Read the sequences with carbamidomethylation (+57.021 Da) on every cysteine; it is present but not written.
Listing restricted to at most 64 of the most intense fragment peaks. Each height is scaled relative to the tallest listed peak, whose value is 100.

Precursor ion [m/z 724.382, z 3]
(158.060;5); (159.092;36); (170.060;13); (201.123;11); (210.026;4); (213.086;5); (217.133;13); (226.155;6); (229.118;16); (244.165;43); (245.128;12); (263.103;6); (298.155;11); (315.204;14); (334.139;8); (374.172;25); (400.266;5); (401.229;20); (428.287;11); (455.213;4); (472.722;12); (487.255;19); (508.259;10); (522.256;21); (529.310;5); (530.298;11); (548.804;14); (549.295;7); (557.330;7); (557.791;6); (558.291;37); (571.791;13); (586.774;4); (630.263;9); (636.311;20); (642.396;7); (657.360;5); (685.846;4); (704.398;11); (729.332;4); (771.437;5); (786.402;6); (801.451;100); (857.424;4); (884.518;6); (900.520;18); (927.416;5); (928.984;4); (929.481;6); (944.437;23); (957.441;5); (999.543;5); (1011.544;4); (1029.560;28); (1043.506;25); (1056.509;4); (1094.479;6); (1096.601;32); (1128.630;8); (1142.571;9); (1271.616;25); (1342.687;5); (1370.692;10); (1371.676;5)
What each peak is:
y7	801.451
y2	244.165
internal PFELA	558.291
imm(W)	159.092
y9	1029.560
internal PFE	374.172
b8	1043.506
b10	1271.616
b7	944.437
b8²⁺	522.256
b10²⁺	636.311
y7²⁺	401.229
internal PFEL	487.255
y8	900.520
internal VE	229.118
y3	315.204
internal PF-CO	217.133
b9²⁺	571.791
b7²⁺	472.722
internal PF	245.128
y4	428.287
b2-NH3	298.155
y6	704.398
internal VE-CO	201.123
b11	1370.692
b9	1142.571
y10	1128.630
y5	557.330
y2-H2O	226.155
b7-NH3	927.416
a11	1342.687
y9-H2O	1011.544
b11²⁺	685.846
Leading candidate: WKGRDWDVVEVPFELAPK
Conf.: very strong
Modified residues: none | Molecular formula: C103H151N25O27 | Theoretical neutral mass: 2170.1211 Da | Explained intensity: 74% | Backbone bonds with an ion: 10 of 17 | Source protein: Uncharacterized protein (LtaPh_1015100, A0A640KAA9) | Protein positions: 159-176 | Observed mass: 2170.124 Da | Residues whose order the peaks leave open: W1-D7, P17-K18
Probable co-eluting peptide: TGPFDRQYEMQDFALPDLELEKPR (4+), giving y3 400.266, y4 529.310, y5 642.396, y6 771.437, y7 884.518, y8 999.543, y9 1096.601

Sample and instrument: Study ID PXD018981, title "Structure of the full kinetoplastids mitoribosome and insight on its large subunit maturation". Species listed for the study: Leishmania tarentolae and Trypanosoma cruzi cruzi. The digestion used trypsin. Instrument used: Q Exactive. Fragmentation used: HCD.